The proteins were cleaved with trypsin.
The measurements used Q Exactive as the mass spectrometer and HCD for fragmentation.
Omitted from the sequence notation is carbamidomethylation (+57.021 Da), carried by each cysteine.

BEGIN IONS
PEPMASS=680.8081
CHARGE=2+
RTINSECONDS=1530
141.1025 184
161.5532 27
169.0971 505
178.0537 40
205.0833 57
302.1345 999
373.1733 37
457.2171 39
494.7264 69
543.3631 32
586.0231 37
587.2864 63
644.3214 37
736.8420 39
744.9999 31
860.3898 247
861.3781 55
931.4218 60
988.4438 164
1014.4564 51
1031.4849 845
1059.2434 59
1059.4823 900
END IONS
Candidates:
#1 RGGSASATGDAGAPAD, probability 0.90
Modified residues: none | Molecular formula: C52H85N19O24 | Theoretical neutral mass: 1359.6015 Da | Error: +0.1 ppm | Backbone bonds with an ion: 6 of 15 | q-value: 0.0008 | Peptide ends: one end was not made by the enzyme | Residues the ladder does not order: R1-A7, T8-D10, A15-D16
Peaks accounted for:
internal AP-CO: 141.1025
internal AP: 169.0971
y2: 205.0833
y3: 302.1345
y4: 373.1733
b12(2+): 494.7264
b7: 587.2864
b10: 860.3898
b11: 931.4218
b12: 988.4438
a13: 1031.4849
b13: 1059.4823